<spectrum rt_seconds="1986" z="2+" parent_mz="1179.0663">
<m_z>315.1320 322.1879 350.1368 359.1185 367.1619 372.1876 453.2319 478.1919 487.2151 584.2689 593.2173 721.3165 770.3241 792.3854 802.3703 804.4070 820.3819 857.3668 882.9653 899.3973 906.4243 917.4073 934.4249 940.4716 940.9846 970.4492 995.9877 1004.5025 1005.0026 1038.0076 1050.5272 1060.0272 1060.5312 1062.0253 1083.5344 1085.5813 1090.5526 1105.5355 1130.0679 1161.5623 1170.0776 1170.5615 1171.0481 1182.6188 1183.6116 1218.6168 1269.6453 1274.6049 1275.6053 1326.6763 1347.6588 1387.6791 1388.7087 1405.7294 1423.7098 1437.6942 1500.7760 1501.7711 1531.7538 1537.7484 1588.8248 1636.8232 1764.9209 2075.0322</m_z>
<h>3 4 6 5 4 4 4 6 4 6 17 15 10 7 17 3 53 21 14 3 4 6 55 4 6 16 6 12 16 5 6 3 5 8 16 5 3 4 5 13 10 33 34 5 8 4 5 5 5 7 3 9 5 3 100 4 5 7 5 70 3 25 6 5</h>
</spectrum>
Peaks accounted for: y2 (322.1879) | y3 (453.2319) | y4 (584.2689) | y6 (770.3241) | y7 (857.3668) | y8 (970.4492) | y9 (1083.5344) | y10 (1182.6188) | y11 (1269.6453) | y12 (1326.6763) | y13 (1423.7098) | y14 (1537.7484) | y15 (1636.8232) | y16 (1764.9209) | y16 2+ (882.9653) | y17 2+ (940.4716) | y18 2+ (1004.5025) | y19 2+ (1062.0253) | b3 (350.1368) | b4 (478.1919) | b5 (593.2173) | b6 (721.3165) | b7 (820.3819) | b8 (934.4249) | b12 (1274.6049) | b13 (1387.6791) | b14 (1500.7760) | y18-NH3 2+ (995.9877) | b7-H2O (802.3703) | b8-NH3 (917.4073) | a7 (792.3854) | prec-H2O 2+ (1170.0776) | prec-NH3 2+ (1170.5615) | ADQ internal (315.1320) | DQD internal (359.1185) | QDK internal (372.1876) | DQDK internal (487.2151) | y18 2+ M+1 (1005.0026) | b12 M+1 (1275.6053) | b14 M+1 (1501.7711)
Peptide: YADQDKVNPGSVILSGEMMFR - firm
Share of listed intensity explained: 81%
Bond coverage: 17 of 20
Observed mass: 2356.118 Da
Stretches of unproven order: Y1-A2, G16-E17, F20-R21

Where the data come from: The analysed material came from Myxococcus xanthus. Recorded for this sample: material: cells; treatment: biotin 100 µM and cephalexin 35 µg/ml; time: 4 h; medium: 1% CTT liquid medium; extract: streptavidin enrichment of biotinylated proteins, on-bead tryptic digest. Proteins were proteolysed with trypsin. Acquired on Orbitrap Exploris 480 with HCD.